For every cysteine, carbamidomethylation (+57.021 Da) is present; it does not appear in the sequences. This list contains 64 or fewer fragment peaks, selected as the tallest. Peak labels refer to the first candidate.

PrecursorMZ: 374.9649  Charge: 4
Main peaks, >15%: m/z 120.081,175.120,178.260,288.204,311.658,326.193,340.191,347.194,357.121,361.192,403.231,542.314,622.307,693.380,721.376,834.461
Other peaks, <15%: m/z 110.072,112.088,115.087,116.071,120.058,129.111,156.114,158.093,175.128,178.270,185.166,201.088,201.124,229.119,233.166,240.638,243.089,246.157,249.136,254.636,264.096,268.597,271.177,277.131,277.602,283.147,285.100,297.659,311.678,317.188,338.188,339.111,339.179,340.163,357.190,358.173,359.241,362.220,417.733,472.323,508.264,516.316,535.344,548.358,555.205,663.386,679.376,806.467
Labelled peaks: {"y1": 175.120, "y2": 288.204, "y3": 403.231, "y4": 516.316, "y5": 663.386, "b4": 508.264, "b4^2+": 254.636, "b5^2+": 283.147, "b6": 622.307, "b6^2+": 311.658, "b7": 721.376, "b7^2+": 361.192, "b8": 834.461, "b8^2+": 417.733, "y1-17": 158.093, "y2-17": 271.177, "a7": 693.380, "a8": 806.467, "int ID-28": 201.124, "int ID": 229.119, "imm H": 110.072, "imm R-17": 112.088, "imm F": 120.081}
Plausible peptides: {"VRDHGGVLFIDLR": 0.99}
Elemental formula: C67H109N21O18; Monoisotopic mass: 1495.8259 Da; Bond coverage: 9 of 12; Precursor neutral mass: 1495.830 Da

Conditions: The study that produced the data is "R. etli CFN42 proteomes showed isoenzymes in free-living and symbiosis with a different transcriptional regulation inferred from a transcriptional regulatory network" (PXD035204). Derived from Rhizobium etli CFN 42. Digestion enzyme: trypsin. MS instrument: LTQ | fragmentation: HCD.